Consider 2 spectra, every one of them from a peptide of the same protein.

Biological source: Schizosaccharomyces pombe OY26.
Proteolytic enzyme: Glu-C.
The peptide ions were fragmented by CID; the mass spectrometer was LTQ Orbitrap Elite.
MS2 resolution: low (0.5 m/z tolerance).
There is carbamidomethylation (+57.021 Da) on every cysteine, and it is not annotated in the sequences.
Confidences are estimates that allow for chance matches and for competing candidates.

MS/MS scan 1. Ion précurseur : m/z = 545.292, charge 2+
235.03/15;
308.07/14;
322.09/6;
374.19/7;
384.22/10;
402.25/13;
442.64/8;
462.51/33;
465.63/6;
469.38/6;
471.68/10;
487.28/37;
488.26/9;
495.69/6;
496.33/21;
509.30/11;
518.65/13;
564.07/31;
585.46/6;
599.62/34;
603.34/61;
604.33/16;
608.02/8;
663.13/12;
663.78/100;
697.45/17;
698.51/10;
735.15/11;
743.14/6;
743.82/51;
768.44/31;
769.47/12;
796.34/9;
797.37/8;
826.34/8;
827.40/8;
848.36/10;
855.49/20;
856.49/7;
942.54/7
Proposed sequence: IKSSAPLASSE, probability 0.99
Assigned peaks: {"y2": 235.03, "y3": 322.09, "b5-18": 469.38, "b5": 487.28, "y6": 603.34, "y6 13C": 604.33, "b7": 697.45, "b8": 768.44, "b8 13C": 769.47, "y9": 848.36, "b9": 855.49, "b9 13C": 856.49, "b10": 942.54}

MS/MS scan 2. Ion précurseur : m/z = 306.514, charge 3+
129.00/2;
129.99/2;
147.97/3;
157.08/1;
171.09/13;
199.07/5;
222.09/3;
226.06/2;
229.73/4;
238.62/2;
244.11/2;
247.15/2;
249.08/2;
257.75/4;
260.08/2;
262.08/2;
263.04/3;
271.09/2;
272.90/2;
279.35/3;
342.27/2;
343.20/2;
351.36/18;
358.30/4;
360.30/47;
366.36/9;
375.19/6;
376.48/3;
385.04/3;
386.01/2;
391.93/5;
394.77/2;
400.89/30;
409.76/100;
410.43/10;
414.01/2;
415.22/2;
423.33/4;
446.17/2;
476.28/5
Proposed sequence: VVDKTKVE, probability 0.99
Assigned peaks: {"y1": 147.97, "a2": 171.09, "b2": 199.07, "y6-18^2+": 351.36, "y6^2+": 360.30, "y3": 375.19, "y7-18^2+": 400.89, "y7^2+": 409.76, "y4": 476.28}

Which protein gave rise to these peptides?
Eukaryotic translation initiation factor 4 gamma (tif471, Q10475).

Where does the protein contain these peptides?
IKSSAPLASSE (715-725), VVDKTKVE (741-748).

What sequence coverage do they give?
Covered: 19 of 1403 residues = 1%.